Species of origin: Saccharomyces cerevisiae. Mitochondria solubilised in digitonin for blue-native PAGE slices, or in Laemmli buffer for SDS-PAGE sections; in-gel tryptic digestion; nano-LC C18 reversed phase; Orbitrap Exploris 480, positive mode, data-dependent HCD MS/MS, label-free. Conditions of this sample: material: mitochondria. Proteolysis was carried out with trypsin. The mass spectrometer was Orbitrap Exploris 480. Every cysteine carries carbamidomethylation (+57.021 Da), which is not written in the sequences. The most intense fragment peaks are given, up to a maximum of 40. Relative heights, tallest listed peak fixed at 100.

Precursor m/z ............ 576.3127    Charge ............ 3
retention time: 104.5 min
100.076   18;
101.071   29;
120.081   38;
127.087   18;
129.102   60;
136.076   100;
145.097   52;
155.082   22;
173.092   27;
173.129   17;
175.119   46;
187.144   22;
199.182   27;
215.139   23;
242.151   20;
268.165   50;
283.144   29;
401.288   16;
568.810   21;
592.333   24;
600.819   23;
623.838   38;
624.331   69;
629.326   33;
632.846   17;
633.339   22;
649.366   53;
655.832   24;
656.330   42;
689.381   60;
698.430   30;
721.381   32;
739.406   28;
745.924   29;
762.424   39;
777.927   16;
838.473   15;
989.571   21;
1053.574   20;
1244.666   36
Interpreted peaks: 175.12 y1 +R; 401.29 y3 +II; 762.42 y6 +DM(ox)V; 1053.57 y8 +YK; 721.38 y11++ +LQM(ox); 777.93 y12++ +L; 173.09 b2 +AT; 655.83 y10-H2O++; 656.33 y10-NH3++; 689.38 y11-CH4SO++; 745.92 y12-CH4SO++; 155.08 b2-H2O; 268.17 b3-H2O; 145.10 a2; 101.07 imm Q; 136.08 imm Y
Best hit: ATLLQM(ox)YKDM(ox)VIIR (very high)
PTMs: oxidation on M6 and oxidation on M10
Chemical formula: C76H131N19O22S2
Monoisotopic mass: 1725.9157 Da
Precursor mass error: +0.3 ppm
Intensity explained: 46%
Cleavages seen: 6 of 13
Protein's organism: Saccharomyces cerevisiae